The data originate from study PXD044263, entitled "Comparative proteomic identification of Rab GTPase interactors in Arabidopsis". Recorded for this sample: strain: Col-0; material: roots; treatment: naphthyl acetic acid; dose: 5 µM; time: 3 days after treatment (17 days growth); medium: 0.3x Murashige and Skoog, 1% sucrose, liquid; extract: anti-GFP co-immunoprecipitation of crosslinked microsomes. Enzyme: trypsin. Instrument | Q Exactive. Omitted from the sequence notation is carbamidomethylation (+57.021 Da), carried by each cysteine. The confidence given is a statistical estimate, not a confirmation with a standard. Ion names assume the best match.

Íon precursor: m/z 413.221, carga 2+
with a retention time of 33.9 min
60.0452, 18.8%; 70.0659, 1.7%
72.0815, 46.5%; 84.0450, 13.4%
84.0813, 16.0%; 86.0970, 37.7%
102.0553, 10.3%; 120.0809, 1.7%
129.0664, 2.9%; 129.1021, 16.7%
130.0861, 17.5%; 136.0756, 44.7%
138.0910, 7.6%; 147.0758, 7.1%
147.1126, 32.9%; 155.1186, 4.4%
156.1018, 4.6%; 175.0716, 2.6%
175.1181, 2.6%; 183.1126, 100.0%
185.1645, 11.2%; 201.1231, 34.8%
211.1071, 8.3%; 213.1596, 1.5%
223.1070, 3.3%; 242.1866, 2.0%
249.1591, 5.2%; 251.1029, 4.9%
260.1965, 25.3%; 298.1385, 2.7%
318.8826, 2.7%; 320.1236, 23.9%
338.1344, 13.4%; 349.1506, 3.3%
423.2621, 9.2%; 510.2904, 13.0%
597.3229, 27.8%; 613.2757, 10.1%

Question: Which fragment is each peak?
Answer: immonium S = 60.0452; immonium V = 72.0815; immonium E-18 = 84.0450; immonium K-17 = 84.0813; immonium L/I = 86.0970; a1 = 102.0553; y1-18 = 129.1021; y1-17 = 130.0861; immonium Y = 136.0756; internal SS-28 = 147.0758; y1 = 147.1126; internal SS = 175.0716; a2 = 201.1231; b2-18 = 211.1071; internal SY-28 = 223.1070; y2-18 = 242.1866; internal SY = 251.1029; y2 = 260.1965; b3-18 = 298.1385; internal SSY-18 = 320.1236; internal SSY = 338.1344; y3 = 423.2621; y4 = 510.2904; y5 = 597.3229

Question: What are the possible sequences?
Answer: EVSSYLK
Posterior probability: 99%
Not ruled out: n/a

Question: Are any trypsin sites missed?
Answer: There are none.

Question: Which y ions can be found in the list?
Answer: y1, y2, y3, y4 and y5.

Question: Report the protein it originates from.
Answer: Elongation factor 1-alpha 1 (A1, P0DH99), residues 173 to 179; it is shared, with other genes numbering 2.

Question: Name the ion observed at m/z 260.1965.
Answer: For m/z 260.1965, the assignment is y2: the last 2 residues (LK), charge 1+.